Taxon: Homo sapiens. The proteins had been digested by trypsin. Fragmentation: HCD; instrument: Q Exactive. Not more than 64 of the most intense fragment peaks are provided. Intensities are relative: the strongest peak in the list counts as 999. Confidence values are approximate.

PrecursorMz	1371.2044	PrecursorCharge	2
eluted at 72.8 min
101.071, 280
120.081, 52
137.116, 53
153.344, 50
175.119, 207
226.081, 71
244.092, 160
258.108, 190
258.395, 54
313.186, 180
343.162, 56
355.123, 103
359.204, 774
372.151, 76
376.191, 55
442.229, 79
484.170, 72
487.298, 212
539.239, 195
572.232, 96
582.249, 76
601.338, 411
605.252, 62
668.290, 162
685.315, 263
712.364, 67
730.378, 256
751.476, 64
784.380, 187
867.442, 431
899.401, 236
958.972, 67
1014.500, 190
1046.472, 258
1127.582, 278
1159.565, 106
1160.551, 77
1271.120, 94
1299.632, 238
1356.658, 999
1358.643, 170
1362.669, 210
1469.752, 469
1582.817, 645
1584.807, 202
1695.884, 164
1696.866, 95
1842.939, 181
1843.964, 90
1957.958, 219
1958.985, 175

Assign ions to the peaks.
m/z 1356.658: y12
m/z 359.204: y3
m/z 1582.817: y14
m/z 1469.752: y13
m/z 867.442: y7
m/z 601.338: y5
m/z 101.071: immonium Q
m/z 1127.582: y9
m/z 685.315: b6
m/z 1046.472: b9
m/z 730.378: y6
m/z 1299.632: y11
m/z 899.401: b8
m/z 487.298: y4
m/z 1362.669: p-NH3²⁺
m/z 175.119: y1
m/z 539.239: b5-NH3
m/z 258.108: QE internal
m/z 1014.500: y8
m/z 784.380: b7
m/z 313.186: b3
m/z 1695.884: y15
m/z 668.290: b6-NH3
m/z 244.092: EN internal
m/z 1159.565: b10
m/z 442.229: b4
m/z 372.151: QEN internal
m/z 226.081: EN-H2O internal
m/z 712.364: y6-H2O
m/z 343.162: NEV internal
m/z 120.081: immonium F

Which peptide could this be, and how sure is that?
LAQENEVDFILLGGDLFHENKPSR, 99%

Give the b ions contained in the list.
b3, b4, b6, b7, b8, b9 and b10.

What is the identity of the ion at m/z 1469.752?
Ion: y13. m/z: 1469.752. Corresponds to the last 13 residues (LGGDLFHENKPSR), charge 1+.